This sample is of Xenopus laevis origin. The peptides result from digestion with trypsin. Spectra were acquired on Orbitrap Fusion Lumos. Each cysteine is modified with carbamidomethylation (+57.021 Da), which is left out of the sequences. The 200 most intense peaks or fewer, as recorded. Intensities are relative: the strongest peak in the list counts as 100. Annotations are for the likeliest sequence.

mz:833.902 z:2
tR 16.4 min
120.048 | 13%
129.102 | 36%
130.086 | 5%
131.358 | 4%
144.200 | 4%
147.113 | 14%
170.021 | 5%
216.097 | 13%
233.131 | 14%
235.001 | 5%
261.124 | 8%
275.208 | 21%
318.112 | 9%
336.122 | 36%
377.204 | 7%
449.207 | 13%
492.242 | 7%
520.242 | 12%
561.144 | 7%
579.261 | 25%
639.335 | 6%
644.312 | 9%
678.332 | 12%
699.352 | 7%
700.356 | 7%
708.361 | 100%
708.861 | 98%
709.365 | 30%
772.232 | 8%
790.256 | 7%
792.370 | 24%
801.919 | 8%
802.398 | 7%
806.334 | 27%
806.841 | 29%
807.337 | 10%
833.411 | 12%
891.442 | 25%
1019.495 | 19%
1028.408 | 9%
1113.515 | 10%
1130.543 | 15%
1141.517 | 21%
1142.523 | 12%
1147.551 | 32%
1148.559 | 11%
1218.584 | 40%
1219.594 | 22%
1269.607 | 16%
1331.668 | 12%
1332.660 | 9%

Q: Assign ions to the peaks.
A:
y1 +K	147.113
y3 +TE	377.204
y5 +SD	579.261
y6 +V	678.332
y7 +N	792.370
y8 +V	891.442
y9 +Q	1019.495
y10 +Q	1147.551
y11 +A	1218.584
y12 +I	1331.668
b3 +STM[Oxidation]	336.122
b4 +I	449.207
b5 +A	520.242
y1-H2O	129.102
y1-NH3	130.086
y10-NH3	1130.543
b3-H2O	318.112
int(M[Oxidation]I-CO)	233.131
int(M[Oxidation]I)	261.124
y10 13C	1148.559
y11 13C	1219.594
y12 13C	1332.660

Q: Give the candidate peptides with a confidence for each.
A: {"STM[Oxidation]IAQQVNVSDTEK": "very strong, 99%"}